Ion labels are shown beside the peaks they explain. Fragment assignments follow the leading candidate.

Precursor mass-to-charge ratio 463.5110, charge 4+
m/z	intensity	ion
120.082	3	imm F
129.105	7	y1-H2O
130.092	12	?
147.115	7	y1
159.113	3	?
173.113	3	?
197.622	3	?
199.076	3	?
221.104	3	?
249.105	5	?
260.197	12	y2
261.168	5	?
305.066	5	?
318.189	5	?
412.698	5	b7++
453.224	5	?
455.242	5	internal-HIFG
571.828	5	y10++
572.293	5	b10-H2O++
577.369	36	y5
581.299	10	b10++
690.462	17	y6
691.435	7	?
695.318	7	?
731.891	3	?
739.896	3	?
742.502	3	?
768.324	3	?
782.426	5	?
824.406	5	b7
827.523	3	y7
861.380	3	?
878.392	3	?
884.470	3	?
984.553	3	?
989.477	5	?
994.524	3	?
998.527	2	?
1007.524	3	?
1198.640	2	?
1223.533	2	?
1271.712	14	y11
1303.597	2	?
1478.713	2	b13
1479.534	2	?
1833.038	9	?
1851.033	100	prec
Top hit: KQHSVEDISHIFGIIK
Posterior probability: 0.99
Molecular formula: C84H135N23O24 | Monoisotopic mass: 1850.0050 Da | Precursor mass error: +5.3 ppm | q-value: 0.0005 | Source protein: [histone H3]-lysine(4) N-trimethyltransferase (smyd1a, A0A8C4F9Y9) | Neutral mass: 1850.015 Da | Residues the ladder does not order: K1-V5, I8-S9, F12-G13

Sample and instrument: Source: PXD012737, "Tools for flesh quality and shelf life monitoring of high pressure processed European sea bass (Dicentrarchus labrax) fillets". The sample comes from Dicentrarchus labrax. Recorded for this sample: run type: pooled QC. Proteins were cut into peptides with trypsin. Recorded on TripleTOF 5600.